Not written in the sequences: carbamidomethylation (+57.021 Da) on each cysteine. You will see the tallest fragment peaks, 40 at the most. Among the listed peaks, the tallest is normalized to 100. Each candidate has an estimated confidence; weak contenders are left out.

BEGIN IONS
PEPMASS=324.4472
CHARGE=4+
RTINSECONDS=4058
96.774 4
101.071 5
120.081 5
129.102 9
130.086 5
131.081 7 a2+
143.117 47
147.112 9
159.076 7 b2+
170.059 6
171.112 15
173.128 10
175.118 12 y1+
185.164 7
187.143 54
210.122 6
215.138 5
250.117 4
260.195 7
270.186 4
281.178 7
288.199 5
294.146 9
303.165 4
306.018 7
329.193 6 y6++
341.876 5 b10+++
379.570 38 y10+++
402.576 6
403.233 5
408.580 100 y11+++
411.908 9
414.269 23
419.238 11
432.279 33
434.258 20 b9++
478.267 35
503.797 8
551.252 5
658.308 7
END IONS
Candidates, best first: {"ASLRPIAGTRPR": "95%"}
Mods: none; Formula: C55H99N21O15; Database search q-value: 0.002

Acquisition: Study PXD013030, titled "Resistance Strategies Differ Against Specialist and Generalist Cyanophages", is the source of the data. Recorded for this sample: organism: Synechococcus; treatment: cyanophage infection. Peptides were produced with trypsin as the protease. Note that the data were acquired on Q Exactive with HCD fragmentation.